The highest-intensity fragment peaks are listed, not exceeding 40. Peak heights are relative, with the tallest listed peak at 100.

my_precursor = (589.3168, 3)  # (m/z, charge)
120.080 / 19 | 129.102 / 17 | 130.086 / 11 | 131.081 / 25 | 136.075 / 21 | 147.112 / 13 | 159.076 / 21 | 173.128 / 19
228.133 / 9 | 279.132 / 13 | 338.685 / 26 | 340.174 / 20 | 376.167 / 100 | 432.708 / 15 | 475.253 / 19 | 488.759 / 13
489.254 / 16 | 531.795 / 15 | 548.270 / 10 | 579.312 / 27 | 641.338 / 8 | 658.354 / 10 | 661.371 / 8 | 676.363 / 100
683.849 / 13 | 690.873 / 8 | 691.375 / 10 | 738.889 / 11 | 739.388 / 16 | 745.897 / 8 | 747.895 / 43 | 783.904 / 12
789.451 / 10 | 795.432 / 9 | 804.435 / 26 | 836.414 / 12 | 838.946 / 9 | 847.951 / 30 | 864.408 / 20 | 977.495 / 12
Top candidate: ASINVLDLIIPPSFTK and a calcium ion in place of two protons (+37.947 Da), position not fixed by the fragments
Chance of being right: 90%
Alternative assignments: none close
From protein: Titin (Ttn, A2ASS6)
Location: 5552-5567
Precursor neutral mass: 1764.929 Da
Peak assignments: F immonium at 120.080, y1-H2O at 129.102, y1-NH3 at 130.086, a2 at 131.081, y1 at 147.112, b2 at 159.076, internal IN at 228.133, y6(2+) at 338.685, y5 at 579.312, y11(2+) at 641.338, y6-H2O at 658.354, y6 at 676.363, y12(2+) at 690.873, y12(2+) iso1 at 691.375, y13-H2O(2+) at 738.889, y13-NH3(2+) at 739.388, y13(2+) at 747.895, y7 at 789.451, y14-H2O(2+) at 795.432, y14(2+) at 804.435, a8 at 836.414, y15-H2O(2+) at 838.946, y15(2+) at 847.951, b8 at 864.408, b9 at 977.495

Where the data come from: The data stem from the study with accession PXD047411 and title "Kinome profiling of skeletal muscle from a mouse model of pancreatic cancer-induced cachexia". Species sampled: Mus musculus. Recorded for this sample: strain: C57BL/6J; material: quadriceps muscle; extract: multiplexed kinase inhibitor bead enrichment. Digestion of the proteins employed trypsin. Spectra from Q Exactive HF, fragmentation method HCD.